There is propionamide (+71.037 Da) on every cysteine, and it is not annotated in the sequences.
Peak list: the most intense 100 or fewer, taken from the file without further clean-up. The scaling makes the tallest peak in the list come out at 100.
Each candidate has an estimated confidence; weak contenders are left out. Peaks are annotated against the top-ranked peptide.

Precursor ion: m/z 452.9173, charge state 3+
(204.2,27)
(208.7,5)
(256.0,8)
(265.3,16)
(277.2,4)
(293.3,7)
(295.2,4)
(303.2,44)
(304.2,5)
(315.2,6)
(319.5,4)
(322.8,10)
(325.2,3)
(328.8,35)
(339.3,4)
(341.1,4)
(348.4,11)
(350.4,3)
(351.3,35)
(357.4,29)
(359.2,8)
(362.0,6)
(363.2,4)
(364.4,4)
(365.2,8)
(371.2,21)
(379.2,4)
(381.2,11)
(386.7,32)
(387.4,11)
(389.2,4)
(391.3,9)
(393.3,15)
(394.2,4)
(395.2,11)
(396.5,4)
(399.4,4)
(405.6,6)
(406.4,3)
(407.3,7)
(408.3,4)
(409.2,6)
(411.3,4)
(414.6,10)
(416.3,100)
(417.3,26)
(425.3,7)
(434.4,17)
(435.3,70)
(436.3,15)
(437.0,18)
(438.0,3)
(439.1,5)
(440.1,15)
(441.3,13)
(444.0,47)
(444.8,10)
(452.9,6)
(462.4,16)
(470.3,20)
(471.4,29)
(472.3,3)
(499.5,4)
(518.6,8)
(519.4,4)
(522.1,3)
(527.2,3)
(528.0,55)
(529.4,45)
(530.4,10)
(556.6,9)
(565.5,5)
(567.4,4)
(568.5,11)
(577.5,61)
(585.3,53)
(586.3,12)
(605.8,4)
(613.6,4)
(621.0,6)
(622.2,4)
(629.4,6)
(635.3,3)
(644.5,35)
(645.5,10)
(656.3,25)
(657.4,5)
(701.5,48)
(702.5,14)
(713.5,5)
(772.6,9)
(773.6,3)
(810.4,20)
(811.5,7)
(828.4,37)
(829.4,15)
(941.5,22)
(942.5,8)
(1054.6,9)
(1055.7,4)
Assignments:
204.2 → y2
303.2 → y3
416.3 → y4
208.7 → y4^2
529.4 → y5
265.3 → y5^2
644.5 → y6
322.8 → y6^2
701.5 → y7
351.3 → y7^2
772.6 → y8
386.7 → y8^2
444.0 → y9^2
371.2 → b4
470.3 → b5
585.3 → b6
656.3 → b7
328.8 → b7^2
713.5 → b8
357.4 → b8^2
828.4 → b9
414.6 → b9^2
941.5 → b10
471.4 → b10^2
1054.6 → b11
528.0 → b11^2
577.5 → b12^2
348.4 → b8-H2O^2
810.4 → b9-H2O
462.4 → b10-H2O^2
568.5 → b12-H2O^2
417.3 → y4+i
530.4 → y5+i
586.3 → b6+i
645.5 → y6+i
657.4 → b7+i
702.5 → y7+i
773.6 → y8+i
811.5 → b9-H2O+i
829.4 → b9+i
942.5 → b10+i
1055.7 → b11+i
Likeliest peptide: IGAEVDAGDILVGK (confidence 0.99)
PTMs: none | Chemical formula: C59H101N15O21 | Calculated mass: 1355.7296 Da | Intensity explained: 70% | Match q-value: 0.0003 | Measured neutral mass: 1355.730 Da | Residues the ladder does not order: I1-E4, G13-K14

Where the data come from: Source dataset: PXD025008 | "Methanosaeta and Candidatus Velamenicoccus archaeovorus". Experimental condition: run type: fraction series; organism: Methanosaeta and Candidatus Velamenicoccus archaeovorus (enrichment culture); material: cells; medium: methanogenic medium with limonene as carbon source; fraction: gel slice 02. The proteins underwent trypsin digestion. Peptides were fragmented with CID and the spectra were recorded on LTQ Orbitrap Velos. Fragment m/z values are accurate only to about 0.5.